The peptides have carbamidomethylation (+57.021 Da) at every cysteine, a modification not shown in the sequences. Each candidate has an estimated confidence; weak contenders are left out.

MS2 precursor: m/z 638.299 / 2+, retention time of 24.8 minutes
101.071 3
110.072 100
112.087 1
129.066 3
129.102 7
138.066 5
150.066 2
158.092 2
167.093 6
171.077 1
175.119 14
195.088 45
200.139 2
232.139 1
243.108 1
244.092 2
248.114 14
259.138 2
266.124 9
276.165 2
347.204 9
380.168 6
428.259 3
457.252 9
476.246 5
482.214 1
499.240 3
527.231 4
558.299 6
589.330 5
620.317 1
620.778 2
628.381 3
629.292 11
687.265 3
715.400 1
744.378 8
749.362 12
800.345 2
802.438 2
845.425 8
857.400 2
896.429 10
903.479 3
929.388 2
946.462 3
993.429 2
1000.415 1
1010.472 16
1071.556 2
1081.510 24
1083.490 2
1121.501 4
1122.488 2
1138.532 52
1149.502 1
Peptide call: HGANFCIEATR (99%)
Intensity explained: 81%
Backbone bonds with an ion: 10 of 10
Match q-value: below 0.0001
Protein match: Lipid transfer protein (FRAAL0409, Q0RTL4)
Organism: Frankia alni
Precursor neutral mass: 1274.583 Da
Peak annotations:
175.119 → y1
276.165 → y2
347.204 → y3
476.246 → y4
589.330 → y5
749.362 → y6
896.429 → y7
1010.472 → y8
1081.510 → y9
1138.532 → y10
195.088 → b2
266.124 → b3
380.168 → b4
527.231 → b5
687.265 → b6
800.345 → b7
929.388 → b8
158.092 → y1-NH3
259.138 → y2-NH3
1121.501 → y10-NH3
248.114 → b3-H2O
167.093 → a2
499.240 → a5
629.292 → p-H2O++
243.108 → internal-GAN
110.072 → imm(H)
112.087 → imm(R-NH3)
Probably co-isolated: AGDSTTWTPQGR/2 at m/z 638.80, with b2 129.066, y2 232.139, b3 244.092, y4 457.252, y5 558.299, y6 744.378, y7 845.425

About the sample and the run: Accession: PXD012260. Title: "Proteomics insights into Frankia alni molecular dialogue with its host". Organism of origin: Frankia alni ACN14a. Recorded for this sample: strain: ACN14a. Proteins were subjected to digestion with trypsin. Mass spectrometer: Q Exactive.